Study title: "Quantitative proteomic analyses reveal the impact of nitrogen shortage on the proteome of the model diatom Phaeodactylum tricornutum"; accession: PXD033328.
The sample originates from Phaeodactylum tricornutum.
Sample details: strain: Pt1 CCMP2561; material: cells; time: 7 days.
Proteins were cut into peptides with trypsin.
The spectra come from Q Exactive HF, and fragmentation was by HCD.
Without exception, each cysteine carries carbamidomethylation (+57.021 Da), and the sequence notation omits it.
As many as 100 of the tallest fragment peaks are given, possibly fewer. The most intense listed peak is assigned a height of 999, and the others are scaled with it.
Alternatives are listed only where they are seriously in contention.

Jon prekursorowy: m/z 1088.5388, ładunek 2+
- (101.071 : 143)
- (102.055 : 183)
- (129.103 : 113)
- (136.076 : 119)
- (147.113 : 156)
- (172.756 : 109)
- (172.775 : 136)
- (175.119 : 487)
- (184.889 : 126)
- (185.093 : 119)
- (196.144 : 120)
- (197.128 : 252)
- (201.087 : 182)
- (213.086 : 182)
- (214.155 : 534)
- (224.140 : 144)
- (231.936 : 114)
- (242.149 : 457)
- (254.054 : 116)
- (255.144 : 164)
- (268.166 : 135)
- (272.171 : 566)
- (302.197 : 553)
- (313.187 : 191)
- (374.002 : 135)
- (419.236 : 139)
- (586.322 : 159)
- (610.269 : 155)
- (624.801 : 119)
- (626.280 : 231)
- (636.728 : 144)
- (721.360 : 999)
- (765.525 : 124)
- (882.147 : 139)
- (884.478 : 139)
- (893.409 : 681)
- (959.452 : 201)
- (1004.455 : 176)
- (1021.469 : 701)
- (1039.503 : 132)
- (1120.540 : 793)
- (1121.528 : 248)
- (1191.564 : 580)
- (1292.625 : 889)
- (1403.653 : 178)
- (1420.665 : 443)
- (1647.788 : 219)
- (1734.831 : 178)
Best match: QLAESGGLQTAVQGDSNTFPR
Match confidence: confident
Other candidates: none in contention
Modified residues: none
Molecular formula: C91H146N28O34
Monoisotopic mass: 2175.0556 Da
Taxon: Phaeodactylum tricornutum
Neutral mass: 2175.063 Da
Stretches of unproven order: Q1-L2, G6-L8, G14-D15, S16-T18
Peak annotations:
| m/z | ion |
|---|---|
| 101.071 | a1 |
| 102.055 | imm(E) |
| 175.119 | y1 |
| 201.087 | int(AE) |
| 214.155 | a2 |
| 224.140 | b2-H2O |
| 242.149 | b2 |
| 255.144 | y2-NH3 |
| 272.171 | y2 |
| 313.187 | b3 |
| 419.236 | y3 |
| 626.280 | b7-NH3 |
| 721.360 | y6 |
| 893.409 | y8 |
| 959.452 | y19-NH3^2+ |
| 1004.455 | y9-NH3 |
| 1021.469 | y9 |
| 1039.503 | b11-NH3 |
| 1120.540 | y10 |
| 1191.564 | y11 |
| 1292.625 | y12 |
| 1403.653 | y13-NH3 |
| 1420.665 | y13 |
| 1647.788 | y16 |
| 1734.831 | y17 |